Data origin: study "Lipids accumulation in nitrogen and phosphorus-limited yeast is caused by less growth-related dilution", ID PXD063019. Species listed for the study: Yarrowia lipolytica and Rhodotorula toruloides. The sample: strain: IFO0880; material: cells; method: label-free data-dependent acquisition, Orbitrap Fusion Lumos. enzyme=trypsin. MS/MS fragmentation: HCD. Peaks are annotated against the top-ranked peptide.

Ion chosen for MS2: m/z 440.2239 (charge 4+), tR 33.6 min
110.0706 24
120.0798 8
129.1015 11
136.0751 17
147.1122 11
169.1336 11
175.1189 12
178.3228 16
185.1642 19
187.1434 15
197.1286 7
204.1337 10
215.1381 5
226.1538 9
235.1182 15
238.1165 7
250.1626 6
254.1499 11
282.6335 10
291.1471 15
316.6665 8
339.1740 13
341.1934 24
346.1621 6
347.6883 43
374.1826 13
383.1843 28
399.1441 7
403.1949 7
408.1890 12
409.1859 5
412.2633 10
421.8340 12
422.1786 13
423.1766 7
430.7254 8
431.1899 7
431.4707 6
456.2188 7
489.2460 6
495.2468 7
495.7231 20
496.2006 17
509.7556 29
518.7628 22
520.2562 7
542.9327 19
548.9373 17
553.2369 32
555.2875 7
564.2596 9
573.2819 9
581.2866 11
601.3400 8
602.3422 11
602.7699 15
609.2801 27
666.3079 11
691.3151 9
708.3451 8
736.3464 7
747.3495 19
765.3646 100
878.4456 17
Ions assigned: {"y1": 147.1122, "y2": 204.1337, "y3": 341.1934, "y4": 456.2188, "y5": 555.2875, "y6": 708.3451, "y7": 765.3646, "y7++": 383.1843, "y8": 878.4456, "y10++": 518.7628, "y15+++": 548.9373, "b5": 609.2801, "y1-H2O": 129.1015, "y6-NH3": 691.3151, "y6-NH3++": 346.1621, "y7-H2O": 747.3495, "y7-H2O++": 374.1826, "y8-H2O++": 430.7254, "y10-H2O++": 509.7556, "a5": 581.2866, "int TI-CO": 187.1434, "int TI-H2O": 197.1286, "int TI": 215.1381, "int PH": 235.1182, "int HM(ox)N": 399.1441, "immonium H": 110.0706}
Potential peptides:
#1 LPHM(ox)NIGTIGH(ox)VDHGK (prob. 65%)
#2 LPH(ox)MNIGTIGH(ox)VDHGK (prob. 20%)
The site of the modification is ambiguous.